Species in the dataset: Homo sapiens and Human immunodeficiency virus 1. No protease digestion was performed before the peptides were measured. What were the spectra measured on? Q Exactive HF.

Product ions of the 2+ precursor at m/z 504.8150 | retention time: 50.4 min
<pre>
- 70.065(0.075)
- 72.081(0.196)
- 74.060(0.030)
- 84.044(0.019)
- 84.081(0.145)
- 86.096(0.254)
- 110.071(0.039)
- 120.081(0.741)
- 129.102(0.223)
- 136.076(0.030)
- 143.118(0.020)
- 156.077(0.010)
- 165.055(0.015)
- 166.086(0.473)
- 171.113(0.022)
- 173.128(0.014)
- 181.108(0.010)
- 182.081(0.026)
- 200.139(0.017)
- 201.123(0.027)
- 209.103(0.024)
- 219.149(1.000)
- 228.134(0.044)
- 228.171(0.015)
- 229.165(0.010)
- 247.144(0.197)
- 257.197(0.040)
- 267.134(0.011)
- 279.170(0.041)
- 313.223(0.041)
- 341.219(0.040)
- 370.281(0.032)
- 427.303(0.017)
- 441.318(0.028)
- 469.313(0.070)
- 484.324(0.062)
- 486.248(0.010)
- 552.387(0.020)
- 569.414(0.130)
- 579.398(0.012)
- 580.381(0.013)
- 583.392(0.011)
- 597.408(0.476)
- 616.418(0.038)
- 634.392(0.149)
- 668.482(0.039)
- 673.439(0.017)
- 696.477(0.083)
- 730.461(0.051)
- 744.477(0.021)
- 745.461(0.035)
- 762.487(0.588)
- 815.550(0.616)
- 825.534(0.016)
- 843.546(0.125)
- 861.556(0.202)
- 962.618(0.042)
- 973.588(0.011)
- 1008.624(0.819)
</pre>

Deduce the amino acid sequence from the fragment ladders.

A precursor at m/z 504.8150 with charge 2+ means a neutral mass of 1007.615 Da.

y series read C-terminus first; origin at water plus a proton (19.018):
y1 166.086: +147.068 = F
y2 279.170: +113.084 = L/I
y? 634.392: +355.222 = a gap of unknown composition
y? 762.487: +128.095 = K
y? 861.556: +99.069 = V
Subtract the last y ion from the whole peptide (MH+): 147.07 = F

b series, read from the N-terminus, beginning at a proton (1.007):
b2 247.144: +246.137 = a mass that would fit F + V
b? 616.418: +369.274 = a gap of unknown composition
b? 673.439: +57.021 = G
b? 730.461: +57.022 = G
b? 843.546: +113.085 = L/I
The gap from the last b ion to the whole peptide (MH+, less water) is 147.07, which corresponds to F

Joining the ladders at b 616.418 and y 634.392: 241.18 = a mass that would fit K + L/I

Sequence with mass gaps: FVK<gap 241.18>GGLF. I and L are not distinguished.

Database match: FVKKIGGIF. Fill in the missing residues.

241.18: KI, 241.179 by calculation
The peptide's calculated mass is 1007.617 Da.

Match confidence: high
Identified fragments:
a2 219.15
precursor 1008.62
imm. F 120.08
a8 815.55
y7 762.49
y1 166.09
imm. L/I 86.10
y8 861.56
b2 247.14
imm. V 72.08
y6 634.39
imm. K-NH3 84.08
b8 843.55
b7 730.46
internal IGG 228.13
y2 279.17
internal IGGI 341.22
internal KK 257.20
b5 616.42
y7-NH3 745.46
internal KKI 370.28
internal IG 171.11
internal IG-CO 143.12
b6 673.44
internal KKIG 427.30
b8-H2O 825.53
internal VK 228.17